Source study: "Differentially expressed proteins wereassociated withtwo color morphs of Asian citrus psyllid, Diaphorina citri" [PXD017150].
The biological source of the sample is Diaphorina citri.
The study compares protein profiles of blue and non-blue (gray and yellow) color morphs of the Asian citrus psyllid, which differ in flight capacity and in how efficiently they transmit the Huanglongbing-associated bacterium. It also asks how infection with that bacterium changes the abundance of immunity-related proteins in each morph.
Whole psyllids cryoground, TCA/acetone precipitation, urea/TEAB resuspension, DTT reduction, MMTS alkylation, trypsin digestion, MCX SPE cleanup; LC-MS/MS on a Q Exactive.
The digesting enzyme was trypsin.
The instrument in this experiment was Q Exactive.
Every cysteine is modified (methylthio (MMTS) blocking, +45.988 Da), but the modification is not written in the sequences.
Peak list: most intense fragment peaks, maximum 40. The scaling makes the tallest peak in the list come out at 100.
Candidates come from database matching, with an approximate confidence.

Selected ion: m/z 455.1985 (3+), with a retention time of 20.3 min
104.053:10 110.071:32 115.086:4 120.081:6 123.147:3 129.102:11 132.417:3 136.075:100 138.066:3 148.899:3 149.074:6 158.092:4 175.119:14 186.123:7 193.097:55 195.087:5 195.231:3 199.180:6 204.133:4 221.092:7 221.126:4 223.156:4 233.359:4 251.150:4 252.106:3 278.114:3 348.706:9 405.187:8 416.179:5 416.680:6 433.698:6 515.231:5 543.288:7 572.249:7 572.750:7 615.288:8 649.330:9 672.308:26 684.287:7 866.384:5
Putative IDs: {"GYGGYGHGYGYGR": 0.99}
Modified residues: none
Chemical formula: C62H78N18O18
Precursor error: -0.3 ppm
Matched intensity: 69%
Bonds covered: 8 of 12
Protein match: Neuropeptide-like protein 31 (LOC103512844, A0A1S3D757)
Protein's organism: Diaphorina citri
Peak assignments: 136.075 Y immonium, 193.097 a2, 110.071 H immonium, 672.308 y6, 175.119 y1, 615.288 y5, 405.187 y7 2+, 572.750 y11 2+ 13C, 572.249 y11 2+, 221.092 b2, 433.698 y8 2+, 515.231 y9 2+, 195.087 internal GH, 866.384 y8, 158.092 y1-NH3, 278.114 b3